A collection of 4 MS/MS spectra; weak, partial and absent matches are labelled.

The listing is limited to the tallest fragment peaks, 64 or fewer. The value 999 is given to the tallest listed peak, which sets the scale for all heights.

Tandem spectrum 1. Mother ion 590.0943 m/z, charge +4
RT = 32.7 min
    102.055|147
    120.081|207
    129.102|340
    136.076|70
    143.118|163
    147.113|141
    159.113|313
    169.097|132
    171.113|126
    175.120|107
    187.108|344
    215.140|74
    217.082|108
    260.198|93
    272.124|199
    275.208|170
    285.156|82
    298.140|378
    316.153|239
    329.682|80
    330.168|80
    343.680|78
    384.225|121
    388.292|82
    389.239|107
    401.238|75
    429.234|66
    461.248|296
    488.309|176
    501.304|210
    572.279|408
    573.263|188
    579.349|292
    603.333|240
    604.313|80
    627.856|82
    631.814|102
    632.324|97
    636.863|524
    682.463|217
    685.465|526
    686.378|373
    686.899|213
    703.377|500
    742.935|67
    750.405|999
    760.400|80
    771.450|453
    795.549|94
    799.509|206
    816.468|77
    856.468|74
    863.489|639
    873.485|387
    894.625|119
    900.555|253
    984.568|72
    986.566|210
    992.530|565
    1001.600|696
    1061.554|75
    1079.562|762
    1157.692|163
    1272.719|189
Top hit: IKEFNALGLVDGVTTNPSLIKK
Estimated confidence: secure, 99%
Theoretical neutral mass: 2356.3366 Da; Taxon: Methanococcus maripaludis; Residues whose order the peaks leave open: I1-A6, G12-V13, P17-L19
Fragment matches:
y9+ 1001.600
y6+ 685.465
y12++ 636.863
b6+ 703.377
y15++ 771.450
b8+ 873.485
y1-H2O+ 129.102
y11++ 579.349
y8+ 900.555
b9+ 986.566
y9++ 501.304
imm F 120.081
y7+ 799.509
int. VDG 272.124
y12+ 1272.719
y2+ 275.208
y11+ 1157.692
imm E 102.055
y1+ 147.113
y3+ 388.292
y12-H2O++ 627.856
b6-NH3++ 343.680
b7+ 816.468
y9-NH3+ 984.568
y14++ 742.935
Probable co-eluting peptide: VSEIFDVELK (2+, m/z 589.82): b2+ 187.108, y2+ 260.198, b3+ 316.153, y3+ 389.239, b4+ 429.234, y4+ 488.309, y5+ 603.333, y6+ 750.405, y7+ 863.489, y8+ 992.530, y9+ 1079.562

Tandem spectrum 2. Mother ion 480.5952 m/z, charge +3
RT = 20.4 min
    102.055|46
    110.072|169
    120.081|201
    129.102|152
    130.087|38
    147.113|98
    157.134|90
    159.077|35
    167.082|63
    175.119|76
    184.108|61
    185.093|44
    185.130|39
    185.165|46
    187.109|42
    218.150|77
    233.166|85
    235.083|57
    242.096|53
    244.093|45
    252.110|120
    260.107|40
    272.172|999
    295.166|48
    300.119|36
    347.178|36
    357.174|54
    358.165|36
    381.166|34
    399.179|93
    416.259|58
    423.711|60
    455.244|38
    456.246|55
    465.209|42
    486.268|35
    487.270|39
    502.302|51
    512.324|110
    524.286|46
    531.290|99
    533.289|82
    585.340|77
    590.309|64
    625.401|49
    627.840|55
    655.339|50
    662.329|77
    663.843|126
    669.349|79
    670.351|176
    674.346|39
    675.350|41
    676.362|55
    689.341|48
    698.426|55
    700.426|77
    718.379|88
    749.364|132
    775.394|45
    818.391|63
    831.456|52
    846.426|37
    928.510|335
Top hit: LFNHPLTDNGIAK
Estimated confidence: secure, 99%
Theoretical neutral mass: 1438.7569 Da; Taxon: Methanococcus maripaludis; Residues whose order the peaks leave open: T7-D8, N9-I11
Fragment matches:
y9+ 928.510
imm F 120.081
imm H 110.072
y1-H2O+ 129.102
y12++ 663.843
y1+ 147.113
int. FNH 399.179
y7+ 718.379
a2+ 233.166
y10++ 533.289
y2+ 218.150
y11++ 590.309
y9-NH3++ 456.246
y8+ 831.456
y5+ 502.302
y12-NH3++ 655.339
y10-H2O++ 524.286
y1-NH3+ 130.087

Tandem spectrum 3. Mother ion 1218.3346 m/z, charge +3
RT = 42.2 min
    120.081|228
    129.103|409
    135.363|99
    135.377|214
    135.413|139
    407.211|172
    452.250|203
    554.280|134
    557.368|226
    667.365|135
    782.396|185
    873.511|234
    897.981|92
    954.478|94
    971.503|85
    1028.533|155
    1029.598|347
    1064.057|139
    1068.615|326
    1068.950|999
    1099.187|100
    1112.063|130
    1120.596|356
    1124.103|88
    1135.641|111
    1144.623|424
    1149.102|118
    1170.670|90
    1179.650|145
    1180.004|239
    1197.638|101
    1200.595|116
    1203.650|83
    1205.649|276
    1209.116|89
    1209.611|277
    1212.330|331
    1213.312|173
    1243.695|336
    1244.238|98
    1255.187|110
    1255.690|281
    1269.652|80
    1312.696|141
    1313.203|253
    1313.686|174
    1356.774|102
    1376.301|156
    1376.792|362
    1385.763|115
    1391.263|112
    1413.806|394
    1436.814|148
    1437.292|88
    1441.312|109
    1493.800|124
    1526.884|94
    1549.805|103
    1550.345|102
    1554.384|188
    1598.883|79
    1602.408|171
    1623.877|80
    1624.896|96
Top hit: MKFFLDTANVEKIKEFNALGLVDGVTTNPSLIK
Estimated confidence: secure, 99%
Theoretical neutral mass: 3651.9586 Da; Taxon: Methanococcus maripaludis; Residues whose order the peaks leave open: M1-F3, N9-E15, G24-V25, T26-N28, P29-K33
Fragment matches:
y11+ 1144.623
y1-H2O+ 129.103
y14+ 1413.806
b19++ 1120.596
y10+ 1029.598
y12+ 1243.695
p-H2O+++ 1212.330
b22++ M+1 1255.690
b21++ 1205.649
b23++ M+1 1313.203
y8+ 873.511
imm F 120.081
y5+ 557.368
b6+ 782.396
b3+ 407.211
b17++ 1028.533
b23++ 1312.696
b18++ 1064.057
b5+ 667.365
b4+ 554.280
y28++ 1493.800
b20++ 1149.102
y26++ 1385.763
b22++ 1255.187
y29++ 1550.345
y13+ 1356.774
y15+ 1526.884
b8+ 954.478
b15++ 897.981
y22-NH3++ 1170.670
b16++ 971.503
y30++ 1623.877

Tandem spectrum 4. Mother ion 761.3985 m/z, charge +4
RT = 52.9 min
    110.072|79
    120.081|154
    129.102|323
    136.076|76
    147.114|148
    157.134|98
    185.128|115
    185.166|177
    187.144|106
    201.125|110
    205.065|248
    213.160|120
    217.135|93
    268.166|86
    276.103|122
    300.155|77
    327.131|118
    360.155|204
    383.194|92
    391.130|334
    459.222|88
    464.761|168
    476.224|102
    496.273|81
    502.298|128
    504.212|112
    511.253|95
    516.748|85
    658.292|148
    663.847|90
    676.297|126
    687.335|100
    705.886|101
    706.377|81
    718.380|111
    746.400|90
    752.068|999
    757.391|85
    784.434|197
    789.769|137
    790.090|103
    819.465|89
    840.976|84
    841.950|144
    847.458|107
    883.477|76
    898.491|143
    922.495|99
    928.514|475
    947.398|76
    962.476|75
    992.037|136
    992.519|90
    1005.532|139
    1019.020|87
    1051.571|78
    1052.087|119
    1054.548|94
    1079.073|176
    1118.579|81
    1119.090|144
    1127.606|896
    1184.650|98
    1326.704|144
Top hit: M(ox)GADIATIPFDVLDKLFNHPLTDNGIAK
Estimated confidence: uncertain, 50%
Other possibilities: M(ox)GADIATIPFDVIDKLFNHPLTDNGIAK [uncertain, 50%]
Fragment matches, assuming the first:
y20+++ 752.068
y20++ 1127.606
y9+ 928.514
b4+ 391.130
y1-H2O+ 129.102
b2+ 205.065
int. PFD 360.155
y14++ 784.434
int. VL-CO 185.166
y19++ 1079.073
y9++ 464.761
imm F 120.081
y1+ 147.114
b7-H2O+ 658.292
y15++ 841.950
y20-NH3++ 1119.090
y12+ 1326.704
y16++ 898.491
y18++ 1005.532
y21+++ 789.769
y5+ 502.298
b7+ 676.297
b3+ 276.103
int. VL 213.160
b4-CH4SO+ 327.131
int. IA 185.128
b5+ 504.212
y7+ 718.380
y2-NH3+ 201.125
int. PFDVLD 687.335
int. IA-CO 157.134
b6-CH4SO+ 511.253
y12++ 663.847
int. PFDV 459.222
y20-H2O++ 1118.579
imm H 110.072
int. ADI 300.155

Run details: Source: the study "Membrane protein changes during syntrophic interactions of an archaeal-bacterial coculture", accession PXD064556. Organisms in this study: Nitratidesulfovibrio vulgaris str. Hildenborough and Methanococcus maripaludis S2. Stationary-phase cells pelleted, washed, sonicated in Tris; 100 µg protein reduced, alkylated and trypsin-digested by protein aggregation capture; peptides analysed by EASY nanoLC1000 with Orbitrap Exploris 480 MS/MS, label-free. The sample: treatment: monoculture; material: whole cells; medium: CCMA medium, anaerobic, 37 °C; time: stationary phase. Protease used: trypsin. Fragmentation was carried out by HCD, with Orbitrap Exploris 480 as the instrument.